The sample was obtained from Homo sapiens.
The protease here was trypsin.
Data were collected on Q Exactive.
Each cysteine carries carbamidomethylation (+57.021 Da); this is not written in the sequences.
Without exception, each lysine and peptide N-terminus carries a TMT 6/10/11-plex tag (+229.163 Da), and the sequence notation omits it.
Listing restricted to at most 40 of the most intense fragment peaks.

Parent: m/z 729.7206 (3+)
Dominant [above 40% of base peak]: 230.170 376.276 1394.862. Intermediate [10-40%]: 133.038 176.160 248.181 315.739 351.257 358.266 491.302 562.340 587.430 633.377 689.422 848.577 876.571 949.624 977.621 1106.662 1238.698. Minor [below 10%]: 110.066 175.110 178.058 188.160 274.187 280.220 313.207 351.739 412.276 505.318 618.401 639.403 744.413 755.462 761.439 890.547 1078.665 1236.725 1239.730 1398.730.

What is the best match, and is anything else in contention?
* KAAFTECCQAADK	99%

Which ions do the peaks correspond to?
230.170  whole tag
358.266  y1-H2O
376.276  y1
491.302  y2
562.340  y3
587.430  b1
633.377  y4
744.413  y5-NH3
761.439  y5
848.577  a4
876.571  b4
949.624  a5
977.621  b5
1078.665  a6
1106.662  b6

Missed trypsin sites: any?
After K1; 1 in total.

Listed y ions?
y1, y2, y3, y4 and y5.

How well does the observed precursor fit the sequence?
m/z (calc) = 729.7217; error = -1.5 ppm.